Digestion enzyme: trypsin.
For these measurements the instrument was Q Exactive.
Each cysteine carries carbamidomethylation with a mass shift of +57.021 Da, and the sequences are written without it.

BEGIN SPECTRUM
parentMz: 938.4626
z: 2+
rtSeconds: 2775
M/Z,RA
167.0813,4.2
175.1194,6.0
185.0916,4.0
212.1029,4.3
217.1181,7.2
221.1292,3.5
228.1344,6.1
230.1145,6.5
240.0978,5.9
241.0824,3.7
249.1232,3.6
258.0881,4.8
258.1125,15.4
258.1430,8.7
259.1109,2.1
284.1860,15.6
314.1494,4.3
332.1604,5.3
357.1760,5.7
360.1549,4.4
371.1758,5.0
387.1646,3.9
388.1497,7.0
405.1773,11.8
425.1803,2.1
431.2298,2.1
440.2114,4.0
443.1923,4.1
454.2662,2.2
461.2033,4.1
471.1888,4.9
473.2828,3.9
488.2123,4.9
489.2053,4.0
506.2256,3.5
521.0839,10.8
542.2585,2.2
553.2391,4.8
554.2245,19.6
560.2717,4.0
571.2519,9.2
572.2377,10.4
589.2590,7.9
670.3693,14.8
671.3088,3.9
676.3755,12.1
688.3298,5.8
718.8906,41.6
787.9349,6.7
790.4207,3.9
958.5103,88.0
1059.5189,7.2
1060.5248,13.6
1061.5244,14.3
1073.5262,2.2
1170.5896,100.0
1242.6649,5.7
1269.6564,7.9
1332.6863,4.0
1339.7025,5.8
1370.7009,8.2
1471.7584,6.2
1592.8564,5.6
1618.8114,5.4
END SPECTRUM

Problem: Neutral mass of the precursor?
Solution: First m/z − 1.00728, then × 2: 1874.911 Da.

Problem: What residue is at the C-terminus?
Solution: Residue: arginine (R).

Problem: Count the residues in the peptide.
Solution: It has 17 residues.

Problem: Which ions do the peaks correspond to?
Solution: 175.12 -> y1, 212.10 -> internal-NP, 221.13 -> internal-FT-CO, 230.11 -> a2, 240.10 -> b2-H2O, 241.08 -> b2-NH3, 249.12 -> internal-FT, 258.11 -> b2, 387.16 -> b3-H2O, 388.15 -> b3-NH3, 405.18 -> b3, 431.23 -> y8++, 488.21 -> b4-H2O, 489.21 -> b4-NH3, 506.23 -> b4, 589.26 -> b5-H2O, 676.38 -> y6, 688.33 -> b6-H2O, 790.42 -> y7, 958.51 -> y9, 1073.53 -> y10, 1170.59 -> y11, 1269.66 -> y12, 1370.70 -> y13, 1471.76 -> y14, 1618.81 -> y15

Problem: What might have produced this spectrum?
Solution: QEFTTVPDPANPGSFIR - confident, 99%

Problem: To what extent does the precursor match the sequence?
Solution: That is an error of -3.0 ppm, since the calculated m/z is 938.4654.

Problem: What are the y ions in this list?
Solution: y1, y6, y7, y8, y9, y10, y11, y12, y13, y14 and y15.

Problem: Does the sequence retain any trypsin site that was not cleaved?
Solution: None present.